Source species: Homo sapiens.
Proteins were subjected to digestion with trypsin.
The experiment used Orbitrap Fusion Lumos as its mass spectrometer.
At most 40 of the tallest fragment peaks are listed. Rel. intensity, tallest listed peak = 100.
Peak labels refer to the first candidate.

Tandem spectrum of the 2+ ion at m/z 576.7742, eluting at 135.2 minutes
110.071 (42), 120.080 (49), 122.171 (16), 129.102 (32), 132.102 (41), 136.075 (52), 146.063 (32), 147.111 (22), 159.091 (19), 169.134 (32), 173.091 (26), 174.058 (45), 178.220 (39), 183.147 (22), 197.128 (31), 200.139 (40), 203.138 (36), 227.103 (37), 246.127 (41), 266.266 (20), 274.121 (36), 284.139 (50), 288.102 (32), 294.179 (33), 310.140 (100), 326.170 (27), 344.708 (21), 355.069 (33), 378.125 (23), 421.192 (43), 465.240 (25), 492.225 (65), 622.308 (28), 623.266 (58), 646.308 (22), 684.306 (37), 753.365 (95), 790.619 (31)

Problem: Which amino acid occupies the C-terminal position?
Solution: L/I = leucine or isoleucine.

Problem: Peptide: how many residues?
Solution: It has 10 residues.

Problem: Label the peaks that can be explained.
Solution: 132.102 y1 +I, 203.138 y2 +A, 274.121 b2 +C(+57.02)L, 421.192 b3 +F, 492.225 b4 +A, 623.266 b5 +M, 246.127 a2, 120.080 immonium F

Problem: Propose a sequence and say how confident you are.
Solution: C(+57.02)LFAMPETAI, probability 99%

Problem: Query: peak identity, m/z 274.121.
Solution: m/z 274.121: b2, the first 2 residues (CL), charge 1+.

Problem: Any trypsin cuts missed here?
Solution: No missed cleavages.